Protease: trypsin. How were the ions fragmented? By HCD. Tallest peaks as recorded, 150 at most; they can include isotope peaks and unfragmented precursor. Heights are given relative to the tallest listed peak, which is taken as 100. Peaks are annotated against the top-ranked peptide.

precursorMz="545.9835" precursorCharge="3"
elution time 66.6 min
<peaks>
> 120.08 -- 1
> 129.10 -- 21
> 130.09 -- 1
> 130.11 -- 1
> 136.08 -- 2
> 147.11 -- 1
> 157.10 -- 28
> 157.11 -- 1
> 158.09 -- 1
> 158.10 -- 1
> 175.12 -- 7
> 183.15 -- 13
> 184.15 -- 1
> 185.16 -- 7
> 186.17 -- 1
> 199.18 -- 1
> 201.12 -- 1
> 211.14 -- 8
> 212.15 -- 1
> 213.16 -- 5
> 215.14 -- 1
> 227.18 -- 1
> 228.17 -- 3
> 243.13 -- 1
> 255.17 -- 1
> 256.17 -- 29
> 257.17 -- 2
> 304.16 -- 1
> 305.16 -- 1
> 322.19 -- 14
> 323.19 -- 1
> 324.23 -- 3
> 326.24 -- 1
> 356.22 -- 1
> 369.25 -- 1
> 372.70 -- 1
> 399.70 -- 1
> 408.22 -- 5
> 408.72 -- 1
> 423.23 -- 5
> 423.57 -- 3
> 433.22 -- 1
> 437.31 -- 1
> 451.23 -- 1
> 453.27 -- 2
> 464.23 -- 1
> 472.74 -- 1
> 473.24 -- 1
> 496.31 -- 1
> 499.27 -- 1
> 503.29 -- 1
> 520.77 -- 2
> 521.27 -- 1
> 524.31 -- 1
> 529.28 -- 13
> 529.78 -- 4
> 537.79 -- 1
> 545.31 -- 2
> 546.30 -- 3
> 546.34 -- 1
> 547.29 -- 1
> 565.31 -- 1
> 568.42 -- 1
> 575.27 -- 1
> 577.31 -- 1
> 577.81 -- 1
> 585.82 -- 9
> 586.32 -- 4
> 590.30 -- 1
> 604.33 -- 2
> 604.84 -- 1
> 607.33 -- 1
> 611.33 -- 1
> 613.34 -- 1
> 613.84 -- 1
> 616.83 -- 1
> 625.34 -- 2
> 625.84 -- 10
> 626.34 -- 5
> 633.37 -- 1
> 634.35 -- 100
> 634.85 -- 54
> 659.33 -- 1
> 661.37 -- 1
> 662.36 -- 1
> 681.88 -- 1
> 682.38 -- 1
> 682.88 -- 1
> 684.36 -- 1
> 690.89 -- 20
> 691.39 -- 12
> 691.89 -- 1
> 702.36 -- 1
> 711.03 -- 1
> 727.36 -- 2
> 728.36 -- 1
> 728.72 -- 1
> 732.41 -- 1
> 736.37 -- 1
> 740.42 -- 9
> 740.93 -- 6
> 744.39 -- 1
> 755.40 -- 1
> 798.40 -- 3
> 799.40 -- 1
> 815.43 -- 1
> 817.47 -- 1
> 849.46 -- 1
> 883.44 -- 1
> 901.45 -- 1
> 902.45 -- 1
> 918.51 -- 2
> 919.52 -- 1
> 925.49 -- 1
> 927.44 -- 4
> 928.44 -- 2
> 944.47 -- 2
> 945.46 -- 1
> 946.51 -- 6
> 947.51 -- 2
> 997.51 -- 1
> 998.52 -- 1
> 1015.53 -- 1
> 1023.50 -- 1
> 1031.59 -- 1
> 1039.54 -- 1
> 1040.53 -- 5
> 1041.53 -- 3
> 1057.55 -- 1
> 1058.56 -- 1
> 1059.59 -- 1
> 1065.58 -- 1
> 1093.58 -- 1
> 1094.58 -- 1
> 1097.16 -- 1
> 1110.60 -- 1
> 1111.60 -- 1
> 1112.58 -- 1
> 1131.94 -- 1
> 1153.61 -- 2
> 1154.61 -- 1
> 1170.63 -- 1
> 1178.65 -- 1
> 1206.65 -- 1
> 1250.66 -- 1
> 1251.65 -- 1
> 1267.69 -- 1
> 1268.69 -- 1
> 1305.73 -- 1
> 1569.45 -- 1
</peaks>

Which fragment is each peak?
175.12: y1, 322.19: y2, 451.23: y3, 607.33: y4, 744.39: y5, 372.70: y5++, 815.43: y6, 408.22: y6++, 944.47: y7, 472.74: y7++, 1057.55: y8, 529.28: y8++, 1170.63: y9, 585.82: y9++, 1267.69: y10, 634.35: y10++, 423.23: y10+++, 690.89: y11++, 740.42: y12++, 157.10: b1, 256.17: b2, 369.25: b3, 157.11: y1-H2O, 158.09: y1-NH3, 305.16: y2-NH3, 433.22: y3-H2O, 590.30: y4-NH3, 727.36: y5-NH3, 798.40: y6-NH3, 399.70: y6-NH3++, 927.44: y7-NH3, 464.23: y7-NH3++, 1039.54: y8-H2O, 1040.53: y8-NH3, 520.77: y8-NH3++, 1153.61: y9-NH3, 577.31: y9-NH3++, 1250.66: y10-NH3, 625.34: y10-H2O++, 625.84: y10-NH3++, 681.88: y11-H2O++, 682.38: y11-NH3++, 129.10: a1, 228.17: a2, 183.15: internal IP-CO, 185.16: internal VI-CO, 199.18: internal IL-CO, 211.14: internal IP, 213.16: internal VI, 215.14: internal LE-CO, 227.18: internal IL, 243.13: internal LE, 324.23: internal IPI, 356.22: internal ILE, 437.31: internal IPIL, 453.27: internal PILE, 524.31: internal PILEA, 661.37: internal PILEAH, 120.08: F immonium, 130.11: a1 13C, 158.10: b1 13C, 184.15: internal IP-CO 13C, 186.17: internal VI-CO 13C, 212.15: internal IP 13C, 257.17: b2 13C, 323.19: y2 13C, 408.72: y6++ 13C, 423.57: y10+++ 13C, 473.24: y7++ 13C, 521.27: y8-NH3++ 13C, 529.78: y8++ 13C, 577.81: y9-NH3++ 13C, 586.32: y9++ 13C, 626.34: y10-NH3++ 13C, 634.85: y10++ 13C, 682.88: y11-NH3++ 13C, 691.39: y11++ 13C, 691.89: y11++ 13C2, 728.36: y5-NH3 13C, 740.93: y12++ 13C, 799.40: y6-NH3 13C, 928.44: y7-NH3 13C, 945.46: y7 13C, 1041.53: y8-NH3 13C, 1058.56: y8 13C, 1154.61: y9-NH3 13C, 1251.65: y10-NH3 13C, 1268.69: y10 13C

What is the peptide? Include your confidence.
{"[Carbamyl]-LVIPILEAHREFR": "high, 99%"}